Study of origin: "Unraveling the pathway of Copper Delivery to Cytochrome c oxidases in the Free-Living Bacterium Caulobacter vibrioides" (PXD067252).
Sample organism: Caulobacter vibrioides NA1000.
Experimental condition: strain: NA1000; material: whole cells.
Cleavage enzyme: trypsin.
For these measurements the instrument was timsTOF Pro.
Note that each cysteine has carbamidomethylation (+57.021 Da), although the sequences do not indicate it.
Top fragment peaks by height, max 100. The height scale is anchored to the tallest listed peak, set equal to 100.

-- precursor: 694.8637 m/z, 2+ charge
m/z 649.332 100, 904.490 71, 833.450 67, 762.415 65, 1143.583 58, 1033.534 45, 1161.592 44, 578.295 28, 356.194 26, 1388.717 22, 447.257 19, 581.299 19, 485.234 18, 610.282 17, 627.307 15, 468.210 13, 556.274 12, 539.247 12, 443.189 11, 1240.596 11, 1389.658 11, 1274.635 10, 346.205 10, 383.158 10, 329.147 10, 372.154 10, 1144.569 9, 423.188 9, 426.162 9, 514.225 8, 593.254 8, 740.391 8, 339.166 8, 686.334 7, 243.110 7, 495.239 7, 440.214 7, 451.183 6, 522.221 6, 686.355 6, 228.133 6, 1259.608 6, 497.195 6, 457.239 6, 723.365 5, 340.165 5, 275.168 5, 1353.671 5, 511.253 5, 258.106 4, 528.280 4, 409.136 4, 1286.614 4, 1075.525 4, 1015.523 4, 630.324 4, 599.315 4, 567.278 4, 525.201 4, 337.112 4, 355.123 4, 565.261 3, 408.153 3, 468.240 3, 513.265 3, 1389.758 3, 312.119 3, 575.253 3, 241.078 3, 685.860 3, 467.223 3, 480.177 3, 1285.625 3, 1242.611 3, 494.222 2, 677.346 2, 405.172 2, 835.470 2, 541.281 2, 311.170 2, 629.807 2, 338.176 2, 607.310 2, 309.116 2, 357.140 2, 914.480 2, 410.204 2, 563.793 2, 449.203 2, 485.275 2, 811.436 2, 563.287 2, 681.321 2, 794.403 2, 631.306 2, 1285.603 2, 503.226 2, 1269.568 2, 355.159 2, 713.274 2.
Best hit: LNQEAAIAMTAGAK (95%)
Modified residues: none
Intensity explained: 77%
Cleavages seen: 11 of 13
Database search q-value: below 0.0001
Source protein: Imidazolonepropionase related amidohydrolase (CCNA_02050, A0A0H3C824)
Residues: 388-401
Precursor neutral mass: 1387.713 Da
Order not shown by the fragments: L1-N2, G12-A13
Fragment annotation: 649.33 y7, 904.49 y10, 833.45 y9, 762.42 y8, 1143.58 y12-18, 1033.53 y11, 1161.59 y12, 578.30 y6, 356.19 b3, 1388.72 parent, 447.26 y5, 581.30 y12^2, 485.23 b4, 610.28 b6-17, 627.31 b6, 468.21 b4-17, 556.27 b5, 539.25 b5-17, 443.19 int(NQEA), 346.21 y4, 329.15 int(QEA), 372.15 int(NQE), 1144.57 y12-17, 740.39 b7, 339.17 b3-17, 243.11 int(NQ), 686.36 parent-17^2, 228.13 b2, 457.24 a4, 723.37 b7-17, 275.17 y3, 258.11 int(QE), 528.28 a5, 1015.52 y11-18, 599.32 a6, 685.86 parent-18^2, 467.22 b4-18, 1242.61 b13, 629.81 y13-17^2, 338.18 b3-18, 811.44 b8, 794.40 b8-17